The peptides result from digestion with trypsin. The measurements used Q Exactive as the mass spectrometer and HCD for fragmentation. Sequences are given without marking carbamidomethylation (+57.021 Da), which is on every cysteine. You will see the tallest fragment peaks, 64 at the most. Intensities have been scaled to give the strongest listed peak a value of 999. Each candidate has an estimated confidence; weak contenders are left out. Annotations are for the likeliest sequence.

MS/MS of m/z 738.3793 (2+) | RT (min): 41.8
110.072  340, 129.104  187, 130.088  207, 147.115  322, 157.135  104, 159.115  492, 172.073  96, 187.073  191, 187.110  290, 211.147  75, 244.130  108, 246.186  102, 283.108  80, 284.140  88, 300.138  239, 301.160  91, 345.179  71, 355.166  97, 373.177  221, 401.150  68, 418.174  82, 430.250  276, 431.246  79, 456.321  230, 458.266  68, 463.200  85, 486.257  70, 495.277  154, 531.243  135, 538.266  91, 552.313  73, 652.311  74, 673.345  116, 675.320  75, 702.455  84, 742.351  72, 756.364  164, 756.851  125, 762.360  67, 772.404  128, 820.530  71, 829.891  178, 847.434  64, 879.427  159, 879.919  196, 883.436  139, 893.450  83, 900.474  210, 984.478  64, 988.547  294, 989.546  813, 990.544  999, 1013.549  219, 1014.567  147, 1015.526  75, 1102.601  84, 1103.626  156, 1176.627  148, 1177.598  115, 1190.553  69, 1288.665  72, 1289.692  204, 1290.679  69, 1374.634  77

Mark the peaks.
m/z 147.115: y1 +K
m/z 430.250: y3 +PW
m/z 673.345: y5 +NE
m/z 772.404: y6 +V
m/z 900.474: y7 +Q
m/z 1013.549: y8 +I
m/z 1176.627: y9 +Y
m/z 172.073: b2 +GN
m/z 300.138: b3 +Q
m/z 463.200: b4 +Y
m/z 129.104: y1-H2O
m/z 130.088: y1-NH3
m/z 883.436: y7-NH3
m/z 283.108: b3-NH3

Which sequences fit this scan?
GNQYIQVNEPWK (confidence 99%)

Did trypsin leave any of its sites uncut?
The peptide contains none.

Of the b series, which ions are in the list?
b2, b3 and b4.

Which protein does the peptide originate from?
Methionine--tRNA ligase, cytoplasmic (MARS1, P56192), residues 715 to 726.

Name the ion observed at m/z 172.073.
The peak at m/z 172.073 comes from b2, that is, the first 2 residues (GN), charge 1+.